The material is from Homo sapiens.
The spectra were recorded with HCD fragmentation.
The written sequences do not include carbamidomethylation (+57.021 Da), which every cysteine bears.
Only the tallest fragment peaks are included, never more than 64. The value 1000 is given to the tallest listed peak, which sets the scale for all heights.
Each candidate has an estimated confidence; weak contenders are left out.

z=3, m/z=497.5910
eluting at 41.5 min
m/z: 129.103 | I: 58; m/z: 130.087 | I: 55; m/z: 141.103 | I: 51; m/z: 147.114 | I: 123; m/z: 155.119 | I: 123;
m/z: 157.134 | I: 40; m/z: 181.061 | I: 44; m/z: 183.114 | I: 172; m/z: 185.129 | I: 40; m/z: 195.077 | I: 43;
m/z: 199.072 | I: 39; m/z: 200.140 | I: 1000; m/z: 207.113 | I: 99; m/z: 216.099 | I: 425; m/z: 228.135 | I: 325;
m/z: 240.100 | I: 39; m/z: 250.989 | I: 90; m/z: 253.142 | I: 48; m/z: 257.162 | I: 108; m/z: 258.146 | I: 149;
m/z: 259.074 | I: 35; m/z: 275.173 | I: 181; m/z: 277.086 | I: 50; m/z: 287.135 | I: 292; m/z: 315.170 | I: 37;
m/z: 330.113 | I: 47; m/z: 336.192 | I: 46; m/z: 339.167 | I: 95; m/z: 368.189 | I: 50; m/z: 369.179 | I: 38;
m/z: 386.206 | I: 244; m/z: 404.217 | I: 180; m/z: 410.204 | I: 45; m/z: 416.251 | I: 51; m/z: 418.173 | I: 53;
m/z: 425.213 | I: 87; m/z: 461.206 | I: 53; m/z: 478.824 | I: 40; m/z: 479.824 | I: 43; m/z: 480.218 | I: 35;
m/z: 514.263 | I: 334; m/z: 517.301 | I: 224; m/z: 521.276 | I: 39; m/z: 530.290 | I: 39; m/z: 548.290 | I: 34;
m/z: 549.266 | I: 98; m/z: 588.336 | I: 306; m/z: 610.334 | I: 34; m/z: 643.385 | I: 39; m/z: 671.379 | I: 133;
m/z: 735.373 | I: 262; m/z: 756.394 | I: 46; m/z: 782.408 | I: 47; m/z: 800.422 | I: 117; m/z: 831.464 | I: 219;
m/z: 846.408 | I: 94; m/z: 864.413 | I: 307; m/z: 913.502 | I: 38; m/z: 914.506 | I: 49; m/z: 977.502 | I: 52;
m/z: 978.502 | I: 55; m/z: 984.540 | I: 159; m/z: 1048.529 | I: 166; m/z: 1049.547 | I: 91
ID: NISQALEM[Oxidation]ALEQK
Est. probability: 99%
Other contenders: none in contention
Elemental formula: C62H107N17O23S | Mass error: +4.4 ppm | Share of listed intensity explained: 76% | Bond coverage: 11 of 12 | Source protein: Integrin beta-1-binding protein 2 (ITGB1BP2, Q9UKP3) | Location: 117-129 | Measured neutral mass: 1489.751 Da | Order taken from the database: N1-I2
Labelled peaks:
129.103 → y_1-H2O
130.087 → y_1-NH3
147.114 → y_1
157.134 → internal AL-CO
185.129 → internal AL
200.140 → a_2
216.099 → internal SQ
228.135 → b_2
257.162 → y_2-H2O
258.146 → y_2-NH3
259.074 → internal EM[Oxidation]-H2O
275.173 → y_2
277.086 → internal EM[Oxidation]
287.135 → internal SQA
315.170 → b_3
336.192 → y_6-CH4SO²⁺
368.189 → y_6²⁺
386.206 → y_3-H2O
404.217 → y_3
425.213 → b_4-H2O
461.206 → internal ALEM[Oxidation]
514.263 → b_5
517.301 → y_4
588.336 → y_5
671.379 → y_6-CH4SO
735.373 → y_6
756.394 → b_7
800.422 → y_7-CH4SO
846.408 → y_7-H2O
864.413 → y_7
913.502 → y_8-CH4SO
977.502 → y_8
978.502 → y_8+i
984.540 → y_9-CH4SO
1048.529 → y_9